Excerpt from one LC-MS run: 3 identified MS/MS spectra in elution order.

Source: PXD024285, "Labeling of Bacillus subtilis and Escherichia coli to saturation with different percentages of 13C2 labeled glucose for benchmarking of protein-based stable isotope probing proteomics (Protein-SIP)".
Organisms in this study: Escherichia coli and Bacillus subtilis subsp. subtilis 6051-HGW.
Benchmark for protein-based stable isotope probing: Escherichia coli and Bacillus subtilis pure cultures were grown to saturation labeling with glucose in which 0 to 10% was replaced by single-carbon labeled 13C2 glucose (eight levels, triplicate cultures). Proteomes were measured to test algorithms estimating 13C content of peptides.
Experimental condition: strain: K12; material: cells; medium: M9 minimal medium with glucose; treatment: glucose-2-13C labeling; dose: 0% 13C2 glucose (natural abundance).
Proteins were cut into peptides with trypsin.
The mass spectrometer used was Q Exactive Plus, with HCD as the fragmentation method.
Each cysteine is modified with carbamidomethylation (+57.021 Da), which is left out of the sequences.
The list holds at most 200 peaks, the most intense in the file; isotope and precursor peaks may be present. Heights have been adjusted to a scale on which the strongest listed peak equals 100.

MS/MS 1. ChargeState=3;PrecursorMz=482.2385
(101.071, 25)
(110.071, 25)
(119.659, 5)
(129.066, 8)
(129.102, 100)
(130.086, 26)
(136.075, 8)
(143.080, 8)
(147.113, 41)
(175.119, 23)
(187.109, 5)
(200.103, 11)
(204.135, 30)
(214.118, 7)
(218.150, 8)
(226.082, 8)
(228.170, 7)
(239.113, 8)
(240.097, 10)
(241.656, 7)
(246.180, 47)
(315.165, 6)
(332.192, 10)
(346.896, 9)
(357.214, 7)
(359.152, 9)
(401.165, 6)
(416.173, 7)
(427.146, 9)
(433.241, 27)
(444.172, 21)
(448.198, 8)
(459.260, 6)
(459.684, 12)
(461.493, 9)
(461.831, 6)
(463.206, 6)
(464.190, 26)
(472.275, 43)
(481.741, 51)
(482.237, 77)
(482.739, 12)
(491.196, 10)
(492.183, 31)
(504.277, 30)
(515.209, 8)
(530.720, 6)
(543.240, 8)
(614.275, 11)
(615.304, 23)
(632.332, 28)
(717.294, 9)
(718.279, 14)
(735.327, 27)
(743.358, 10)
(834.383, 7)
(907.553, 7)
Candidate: VNDDVAAQQATNAK (prob. 0.99)
Chemical formula: C58H97N19O24 | Bonds covered: 10 of 13 | Protein: Cell division protein FtsB (ftsB, P0A6S6) | Taxon: Escherichia coli | Order taken from the database: V1-N2, A7-Q8
Fragment annotation: 101.071 = Q immonium | 129.102 = y1-H2O | 130.086 = y1-NH3 | 147.113 = y1 | 214.118 = b2 | 218.150 = y2 | 315.165 = y3-NH3 | 332.192 = y3 | 401.165 = int. DDVA | 416.173 = a4 | 427.146 = b4-NH3 | 433.241 = y4 | 444.172 = b4 | 482.237 = precursor(3+) | 504.277 = y5 | 543.240 = b5 | 614.275 = b6 | 615.304 = y6-NH3 | 632.332 = y6

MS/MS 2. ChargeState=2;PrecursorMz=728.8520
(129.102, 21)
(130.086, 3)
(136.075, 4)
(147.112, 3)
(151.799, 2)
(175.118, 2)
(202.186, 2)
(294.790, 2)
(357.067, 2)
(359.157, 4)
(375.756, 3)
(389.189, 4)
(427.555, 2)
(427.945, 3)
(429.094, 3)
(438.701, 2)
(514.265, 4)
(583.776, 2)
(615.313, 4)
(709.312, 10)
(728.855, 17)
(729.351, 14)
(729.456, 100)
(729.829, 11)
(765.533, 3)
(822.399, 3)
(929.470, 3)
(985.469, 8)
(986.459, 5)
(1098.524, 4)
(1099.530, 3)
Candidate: KDDLYLSSEQMK (prob. 0.90)
Chemical formula: C62H101N15O23S | Bonds covered: 5 of 11 | Protein: Ribonuclease R (rnr, P21499) | Taxon: Escherichia coli | Order taken from the database: K1-D3, S7-M11
Fragment annotation: 129.102 = y1-H2O | 130.086 = y1-NH3 | 136.075 = Y immonium | 147.112 = y1 | 359.157 = b3 | 389.189 = y3-NH3 | 709.312 = y6 | 728.855 = precursor(2+) | 729.351 = precursor(2+) M+1 | 822.399 = y7 | 985.469 = y8

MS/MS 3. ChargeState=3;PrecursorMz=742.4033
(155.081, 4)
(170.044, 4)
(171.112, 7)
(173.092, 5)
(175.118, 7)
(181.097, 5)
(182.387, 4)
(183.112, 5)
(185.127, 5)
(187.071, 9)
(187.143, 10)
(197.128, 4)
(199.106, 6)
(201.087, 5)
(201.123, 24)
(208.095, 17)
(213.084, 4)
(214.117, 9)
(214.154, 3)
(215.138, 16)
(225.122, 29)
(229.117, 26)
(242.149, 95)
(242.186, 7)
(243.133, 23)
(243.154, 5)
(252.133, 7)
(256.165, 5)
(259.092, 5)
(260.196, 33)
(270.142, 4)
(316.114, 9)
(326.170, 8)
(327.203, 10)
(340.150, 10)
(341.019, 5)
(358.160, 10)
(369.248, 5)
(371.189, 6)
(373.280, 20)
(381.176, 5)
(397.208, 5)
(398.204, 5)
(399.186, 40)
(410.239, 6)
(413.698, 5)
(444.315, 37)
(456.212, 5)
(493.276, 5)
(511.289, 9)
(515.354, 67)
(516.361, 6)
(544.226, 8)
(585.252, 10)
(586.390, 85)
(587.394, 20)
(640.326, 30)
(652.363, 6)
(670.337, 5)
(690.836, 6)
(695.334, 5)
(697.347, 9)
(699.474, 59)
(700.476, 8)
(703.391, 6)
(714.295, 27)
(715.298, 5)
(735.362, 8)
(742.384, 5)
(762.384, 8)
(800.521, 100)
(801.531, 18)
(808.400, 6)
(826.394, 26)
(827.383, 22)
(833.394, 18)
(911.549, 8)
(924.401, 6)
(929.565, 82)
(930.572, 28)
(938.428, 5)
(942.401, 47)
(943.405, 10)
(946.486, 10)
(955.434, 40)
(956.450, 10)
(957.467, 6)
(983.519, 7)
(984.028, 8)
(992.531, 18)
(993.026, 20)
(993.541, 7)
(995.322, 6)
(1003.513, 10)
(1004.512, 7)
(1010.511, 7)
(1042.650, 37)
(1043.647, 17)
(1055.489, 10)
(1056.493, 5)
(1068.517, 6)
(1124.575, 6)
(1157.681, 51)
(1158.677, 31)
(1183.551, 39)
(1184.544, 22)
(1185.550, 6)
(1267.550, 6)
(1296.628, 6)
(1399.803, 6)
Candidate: IQPTAEGEELDLETLAAALLK (prob. 0.99)
Chemical formula: C98H165N23O35 | Bonds covered: 16 of 20 | Protein: ATP-dependent RNA helicase DeaD (deaD, Q8XA87) | Taxon: Escherichia coli | Order taken from the database: I1-Q2, P3-A5, L20-K21
Fragment annotation: 155.081 = int. TA-H2O | 171.112 = int. PT-CO | 173.092 = int. TA | 181.097 = int. PT-H2O | 185.127 = int. LA | 187.071 = int. EG | 187.143 = y3(2+) | 197.128 = int. TL-H2O | 199.106 = int. PT | 201.087 = int. AE | 201.123 = int. LD-CO | 214.117 = int. AAA | 214.154 = a2 | 215.138 = int. TL | 225.122 = b2-NH3 | 229.117 = int. LD | 242.149 = b2 | 242.186 = y2-H2O | 243.133 = int. EL | 243.154 = b2 M+1 | 252.133 = int. PTA-H2O | 256.165 = int. LAA | 259.092 = int. EE | 260.196 = y2 | 270.142 = int. PTA | 316.114 = int. EGE | 327.203 = int. LAAA | 340.150 = int. ELD-H2O | 358.160 = int. ELD | 369.248 = int. AALL | 373.280 = y3 | 398.204 = int. QPTA | 399.186 = int. PTAE | 444.315 = y4 | 493.276 = b5-H2O | 511.289 = b5 | 515.354 = y5 | 516.361 = y5 M+1 | 585.252 = int. PTAEGE | 586.390 = y6 | 587.394 = y6 M+1 | 640.326 = b6 | 697.347 = b7 | 699.474 = y7 | 700.476 = y7 M+1 | 800.521 = y8 | 801.531 = y8 M+1 | 826.394 = b8 | 911.549 = y9-H2O | 929.565 = y9 | 930.572 = y9 M+1 | 955.434 = b9 | 983.519 = y19-H2O(2+) | 984.028 = y19-H2O(2+) M+1 | 992.531 = y19(2+) | 993.026 = y19(2+) M+1 | 1042.650 = y10 | 1043.647 = y10 M+1 | 1068.517 = b10 | 1157.681 = y11 | 1158.677 = y11 M+1 | 1183.551 = b11 | 1184.544 = b11 M+1 | 1185.550 = b11 M+2 | 1296.628 = b12 | 1399.803 = y13